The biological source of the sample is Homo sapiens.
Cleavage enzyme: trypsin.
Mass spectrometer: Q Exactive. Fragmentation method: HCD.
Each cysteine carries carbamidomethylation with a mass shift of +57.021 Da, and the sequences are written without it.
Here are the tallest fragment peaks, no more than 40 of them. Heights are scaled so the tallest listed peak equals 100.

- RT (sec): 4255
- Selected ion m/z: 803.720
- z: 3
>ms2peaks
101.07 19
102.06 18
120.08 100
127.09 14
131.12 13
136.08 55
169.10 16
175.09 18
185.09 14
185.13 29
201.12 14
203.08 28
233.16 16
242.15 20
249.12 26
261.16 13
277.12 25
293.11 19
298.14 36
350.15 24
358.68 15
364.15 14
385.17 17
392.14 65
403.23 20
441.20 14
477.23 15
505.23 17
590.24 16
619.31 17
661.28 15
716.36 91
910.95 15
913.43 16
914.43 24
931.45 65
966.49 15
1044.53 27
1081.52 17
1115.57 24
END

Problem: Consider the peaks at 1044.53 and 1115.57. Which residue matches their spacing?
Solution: The spacing of 71.04 matches alanine (A), whose residue mass is 71.04.

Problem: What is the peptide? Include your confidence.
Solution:
1. FEDLLSPAEYEALQSPSEAFR(+10) (prob. 99%)

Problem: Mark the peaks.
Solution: 185.13 is y(1), 403.23 is y(3), 619.31 is y(5), 716.36 is y(6), 358.68 is y(6)^2, 931.45 is y(8), 1044.53 is y(9), 1115.57 is y(10), 277.12 is b(2), 392.14 is b(3), 505.23 is b(4), 913.43 is y(8)-18, 914.43 is y(8)-17, 249.12 is a(2), 364.15 is a(3), 477.23 is a(4), 169.10 is int PA, 185.09 is int SP, 201.12 is int LS, 242.15 is int LQ, 293.11 is int EY, 298.14 is int PAE, 385.17 is int SPAE, 590.24 is int PAEYE, 661.28 is int PAEYEA, 101.07 is imm(Q), 102.06 is imm(E), 120.08 is imm(F), 136.08 is imm(Y)

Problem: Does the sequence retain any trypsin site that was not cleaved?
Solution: Zero.

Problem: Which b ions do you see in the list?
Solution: b2, b3 and b4.

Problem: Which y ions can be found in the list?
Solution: y1, y3, y5, y6, y8, y9 and y10.